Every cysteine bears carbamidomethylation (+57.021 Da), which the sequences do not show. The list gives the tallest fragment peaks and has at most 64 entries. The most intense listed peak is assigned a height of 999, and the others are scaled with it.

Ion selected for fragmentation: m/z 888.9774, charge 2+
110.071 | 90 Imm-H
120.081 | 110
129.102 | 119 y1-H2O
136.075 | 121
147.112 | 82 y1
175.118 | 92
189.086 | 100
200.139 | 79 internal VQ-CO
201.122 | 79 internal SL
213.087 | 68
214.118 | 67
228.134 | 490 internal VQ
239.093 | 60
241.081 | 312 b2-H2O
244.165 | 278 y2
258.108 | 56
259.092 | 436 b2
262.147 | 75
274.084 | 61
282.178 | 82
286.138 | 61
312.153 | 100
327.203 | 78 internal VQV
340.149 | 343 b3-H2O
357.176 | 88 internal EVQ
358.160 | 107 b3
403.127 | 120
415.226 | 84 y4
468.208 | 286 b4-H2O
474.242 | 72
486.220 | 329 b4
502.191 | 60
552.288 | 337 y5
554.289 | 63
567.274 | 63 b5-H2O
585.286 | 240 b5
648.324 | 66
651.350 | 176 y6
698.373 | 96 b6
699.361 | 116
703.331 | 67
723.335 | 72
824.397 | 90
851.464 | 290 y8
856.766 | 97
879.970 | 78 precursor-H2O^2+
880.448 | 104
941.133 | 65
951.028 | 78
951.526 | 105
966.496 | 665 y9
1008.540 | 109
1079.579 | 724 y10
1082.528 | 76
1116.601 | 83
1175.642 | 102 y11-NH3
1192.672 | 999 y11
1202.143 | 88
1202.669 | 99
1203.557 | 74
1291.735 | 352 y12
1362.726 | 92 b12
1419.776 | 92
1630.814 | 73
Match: EEVQVLLDSLVHGNPK (0.99)
Mods: none
Elemental formula: C78H129N21O26
Monoisotopic mass: 1775.9418 Da
Precursor error: -0.9 ppm
Intensity explained: 72%
Source protein: Armadillo-like helical domain containing protein 1 (ARMH1, Q6PIY5)
Species: Homo sapiens
Neutral mass: 1775.940 Da

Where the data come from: Species of origin: Homo sapiens. Fragmented using HCD.